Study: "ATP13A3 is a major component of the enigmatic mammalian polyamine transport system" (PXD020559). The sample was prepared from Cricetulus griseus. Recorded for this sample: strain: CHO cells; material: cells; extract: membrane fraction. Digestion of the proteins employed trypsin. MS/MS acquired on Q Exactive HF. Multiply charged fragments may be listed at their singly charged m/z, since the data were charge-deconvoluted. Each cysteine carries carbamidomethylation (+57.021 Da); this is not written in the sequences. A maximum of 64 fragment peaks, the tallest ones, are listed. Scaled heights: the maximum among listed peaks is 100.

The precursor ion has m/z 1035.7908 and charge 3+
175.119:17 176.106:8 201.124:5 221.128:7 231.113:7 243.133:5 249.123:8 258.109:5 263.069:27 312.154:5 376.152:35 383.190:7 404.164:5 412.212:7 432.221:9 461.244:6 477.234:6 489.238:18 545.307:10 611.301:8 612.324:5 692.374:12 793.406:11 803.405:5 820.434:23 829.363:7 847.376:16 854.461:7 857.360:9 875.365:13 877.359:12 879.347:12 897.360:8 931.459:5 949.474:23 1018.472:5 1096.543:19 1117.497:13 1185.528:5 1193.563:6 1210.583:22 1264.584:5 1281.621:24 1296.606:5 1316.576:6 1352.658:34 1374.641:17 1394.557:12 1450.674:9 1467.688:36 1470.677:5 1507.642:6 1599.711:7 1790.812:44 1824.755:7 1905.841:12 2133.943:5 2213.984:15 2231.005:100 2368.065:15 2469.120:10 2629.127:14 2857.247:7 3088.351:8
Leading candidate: FTLDCTHPVEDGIMDAANFEQFLQER with a sodium ion in place of a proton (+21.982 Da); the site is not settled
Match confidence: 90%
Protein match: Large ribosomal subunit protein eL22 (Rpl22, A0A3L7IA10) | Position in protein: 21-46 | Organism: Cricetulus griseus
Identified fragments: 175.119 -> y1, 432.221 -> y3, 545.307 -> y4, 692.374 -> y5, 820.434 -> y6, 949.474 -> y7, 1096.543 -> y8, 1210.583 -> y9, 1281.621 -> y10, 1352.658 -> y11, 1467.688 -> y12, 1905.841 -> y16, 2133.943 -> y18, 2231.005 -> y19, 2368.065 -> y20, 2469.120 -> y21, 2629.127 -> y22, 2857.247 -> y24, 249.123 -> b2, 477.234 -> b4, 875.365 -> b7, 1394.557 -> b12, 1507.642 -> b13, 877.359 -> b15 2+, 1824.755 -> b16, 803.405 -> y6-NH3, 931.459 -> y7-H2O, 1193.563 -> y9-NH3, 1264.584 -> y10-NH3, 2213.984 -> y19-NH3, 231.113 -> b2-H2O, 857.360 -> b7-H2O, 221.128 -> a2, 847.376 -> a7, 258.109 -> int. EQ